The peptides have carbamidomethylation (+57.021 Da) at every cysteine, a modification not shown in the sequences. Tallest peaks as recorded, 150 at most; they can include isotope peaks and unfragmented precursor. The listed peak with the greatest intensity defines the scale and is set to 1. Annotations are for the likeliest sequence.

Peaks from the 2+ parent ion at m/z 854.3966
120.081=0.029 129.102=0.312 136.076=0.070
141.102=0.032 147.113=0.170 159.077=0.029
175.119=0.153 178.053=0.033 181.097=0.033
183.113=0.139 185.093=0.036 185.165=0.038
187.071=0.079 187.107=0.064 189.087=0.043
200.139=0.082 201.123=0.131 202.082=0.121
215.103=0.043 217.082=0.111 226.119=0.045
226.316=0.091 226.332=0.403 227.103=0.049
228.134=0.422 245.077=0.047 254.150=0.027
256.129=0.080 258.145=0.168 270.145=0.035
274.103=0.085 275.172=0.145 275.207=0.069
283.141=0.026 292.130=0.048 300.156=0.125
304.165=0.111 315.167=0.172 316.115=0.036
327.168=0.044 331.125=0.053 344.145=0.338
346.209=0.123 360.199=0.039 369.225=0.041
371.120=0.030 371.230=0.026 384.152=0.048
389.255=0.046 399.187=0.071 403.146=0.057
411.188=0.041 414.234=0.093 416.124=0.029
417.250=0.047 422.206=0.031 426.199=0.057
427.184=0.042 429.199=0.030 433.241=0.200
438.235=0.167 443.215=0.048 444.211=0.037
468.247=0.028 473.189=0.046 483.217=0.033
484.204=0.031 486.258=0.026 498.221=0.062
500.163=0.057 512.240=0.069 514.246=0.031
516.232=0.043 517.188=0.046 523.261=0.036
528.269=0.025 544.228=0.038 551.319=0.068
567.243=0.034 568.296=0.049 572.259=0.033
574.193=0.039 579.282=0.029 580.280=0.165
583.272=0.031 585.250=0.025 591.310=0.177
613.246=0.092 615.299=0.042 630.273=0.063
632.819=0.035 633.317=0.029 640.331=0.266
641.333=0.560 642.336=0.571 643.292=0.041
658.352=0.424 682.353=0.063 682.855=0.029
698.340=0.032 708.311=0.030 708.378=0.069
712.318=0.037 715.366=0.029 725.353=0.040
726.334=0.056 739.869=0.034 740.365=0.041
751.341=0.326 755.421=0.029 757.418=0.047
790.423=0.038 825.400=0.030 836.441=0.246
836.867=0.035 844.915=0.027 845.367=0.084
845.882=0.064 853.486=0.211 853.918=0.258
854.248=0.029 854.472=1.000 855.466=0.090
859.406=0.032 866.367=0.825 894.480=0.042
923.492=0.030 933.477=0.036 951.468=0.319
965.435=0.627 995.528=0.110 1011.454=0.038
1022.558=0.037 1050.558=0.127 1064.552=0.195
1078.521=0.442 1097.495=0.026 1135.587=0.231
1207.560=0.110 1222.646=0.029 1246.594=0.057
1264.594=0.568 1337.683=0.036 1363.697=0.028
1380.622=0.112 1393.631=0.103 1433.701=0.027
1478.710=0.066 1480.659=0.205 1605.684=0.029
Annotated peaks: y1 = 147.113, y2 = 275.172, y3 = 346.209, y4 = 433.241, y6 = 591.310, y7 = 751.341, y8 = 866.367, y9 = 965.435, y9^2 = 483.217, y10 = 1078.521, y11 = 1207.560, y12 = 1264.594, y13 = 1393.631, y14 = 1480.659, b2 = 228.134, b3 = 315.167, b4 = 444.211, b6 = 630.273, y1-H2O = 129.102, y2-NH3 = 258.145, b4-H2O = 426.199, b4-NH3 = 427.184, b5-NH3 = 484.204, b6-NH3 = 613.246, b7-H2O = 725.353, b7-NH3 = 726.334, b8-NH3 = 825.400, a2 = 200.139, precursor-NH3^2 = 845.882, int(SEG) = 274.103, int(GEL) = 300.156, int(EGE) = 316.115, int(NSE) = 331.125, int(SEGE) = 403.146, int(EGEL) = 429.199
Interpretation: LNSEGELVDCGTSAQK [confident, 99%]
Modified residues: only the fixed ones; Monoisotopic mass: 1706.7781 Da; Error: +0.3 ppm; Intensity explained: 37%; Bonds covered: 13 of 15; Order not fixed by the main ion series: L1-N2, G11-T12
Probably mixed in: VEDVEALDQKGYNAR [z=2] - y1 = 175.119, b3 = 344.145, y3 = 360.199, b4 = 443.215, y4 = 523.261, b5 = 572.259, y5 = 580.280, b6 = 643.292, y6 = 708.378, y7 = 836.441, y8 = 951.468, y9 = 1064.552, y10 = 1135.587, y12 = 1363.697

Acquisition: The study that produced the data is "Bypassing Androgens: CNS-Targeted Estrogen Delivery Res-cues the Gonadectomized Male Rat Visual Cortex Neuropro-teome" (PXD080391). Sample origin: Rattus norvegicus. Experimental condition: strain: Brown Norway; material: visual cortex; treatment: orchiectomy. Protein digestion was performed with trypsin. Analysis was carried out on Orbitrap Exploris 480.